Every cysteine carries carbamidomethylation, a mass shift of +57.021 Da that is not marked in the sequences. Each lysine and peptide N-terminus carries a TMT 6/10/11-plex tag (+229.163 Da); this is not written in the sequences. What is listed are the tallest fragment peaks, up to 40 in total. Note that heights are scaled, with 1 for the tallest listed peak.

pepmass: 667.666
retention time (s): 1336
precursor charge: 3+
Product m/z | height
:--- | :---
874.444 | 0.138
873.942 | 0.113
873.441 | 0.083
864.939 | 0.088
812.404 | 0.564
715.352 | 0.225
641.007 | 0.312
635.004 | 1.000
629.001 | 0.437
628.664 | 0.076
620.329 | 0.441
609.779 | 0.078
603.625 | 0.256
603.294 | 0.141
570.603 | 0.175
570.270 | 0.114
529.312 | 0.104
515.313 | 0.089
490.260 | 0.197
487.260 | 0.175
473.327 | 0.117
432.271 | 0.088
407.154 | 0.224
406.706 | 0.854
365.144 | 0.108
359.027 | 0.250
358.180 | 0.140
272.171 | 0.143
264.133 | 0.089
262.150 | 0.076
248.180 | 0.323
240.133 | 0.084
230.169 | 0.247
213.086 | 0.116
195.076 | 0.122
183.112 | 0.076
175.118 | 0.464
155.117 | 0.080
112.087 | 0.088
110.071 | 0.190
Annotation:
175.12  y1 +R
490.26  y4 +LSD
432.27  b3 2+ +FKE
529.31  b5 2+ +GH
864.94  b12-H3PO4 2+
635.00  precursor-H3PO4 3+
110.07  H immonium
112.09  R-NH3 immonium
230.17  whole tag
Best hit: FKEGHTS(ph)ADLSDR 0.25; else FKEGHT(ph)SADLSDR 0.15

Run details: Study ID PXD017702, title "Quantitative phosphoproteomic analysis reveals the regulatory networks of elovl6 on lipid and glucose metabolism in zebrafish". The material is from Danio rerio. Sample details: material: liver; extract: IMAC phosphopeptide enrichment; tmt mix: wild type and elovl6 knockout livers. Proteins were proteolysed with trypsin. Measured on Q Exactive Plus (HCD).